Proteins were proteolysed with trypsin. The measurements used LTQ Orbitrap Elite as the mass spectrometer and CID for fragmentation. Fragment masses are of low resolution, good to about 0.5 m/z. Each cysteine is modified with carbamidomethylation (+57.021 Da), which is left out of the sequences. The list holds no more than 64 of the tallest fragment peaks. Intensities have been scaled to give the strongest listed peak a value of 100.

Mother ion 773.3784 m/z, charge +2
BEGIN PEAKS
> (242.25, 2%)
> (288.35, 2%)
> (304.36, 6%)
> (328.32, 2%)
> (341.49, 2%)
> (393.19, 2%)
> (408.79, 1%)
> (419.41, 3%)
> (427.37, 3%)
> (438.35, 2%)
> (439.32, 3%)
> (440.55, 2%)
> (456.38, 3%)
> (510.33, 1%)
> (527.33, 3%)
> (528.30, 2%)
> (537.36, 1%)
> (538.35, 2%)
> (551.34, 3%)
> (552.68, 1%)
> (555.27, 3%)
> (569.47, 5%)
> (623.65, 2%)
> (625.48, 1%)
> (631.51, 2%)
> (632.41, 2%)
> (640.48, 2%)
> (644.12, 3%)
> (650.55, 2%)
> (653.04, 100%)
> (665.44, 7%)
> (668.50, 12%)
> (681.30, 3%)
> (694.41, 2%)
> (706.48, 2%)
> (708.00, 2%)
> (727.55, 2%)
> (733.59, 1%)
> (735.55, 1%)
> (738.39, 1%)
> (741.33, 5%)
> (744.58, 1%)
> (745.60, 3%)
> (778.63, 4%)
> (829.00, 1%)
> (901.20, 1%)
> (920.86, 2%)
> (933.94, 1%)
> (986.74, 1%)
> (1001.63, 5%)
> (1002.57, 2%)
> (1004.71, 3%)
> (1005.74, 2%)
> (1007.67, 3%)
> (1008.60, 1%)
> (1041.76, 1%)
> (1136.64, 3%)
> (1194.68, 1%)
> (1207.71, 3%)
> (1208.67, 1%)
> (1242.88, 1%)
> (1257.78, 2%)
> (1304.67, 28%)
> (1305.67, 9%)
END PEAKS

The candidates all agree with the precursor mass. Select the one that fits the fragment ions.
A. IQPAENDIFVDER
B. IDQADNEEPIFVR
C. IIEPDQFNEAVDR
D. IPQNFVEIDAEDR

Option: A; peptide: IQPAENDIFVDER.

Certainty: 99%
Fragment assignments: 653.04 is y11^2, 1304.67 is y11, 1305.67 is y11 M+1, 665.44 is y5, 304.36 is y2, 778.63 is y6, 1136.64 is y9, 1007.67 is y8, 419.41 is y3, 1207.71 is y10, 708.00 is y12-18^2, 242.25 is b2, 1208.67 is y10 M+1, 1008.60 is y8 M+1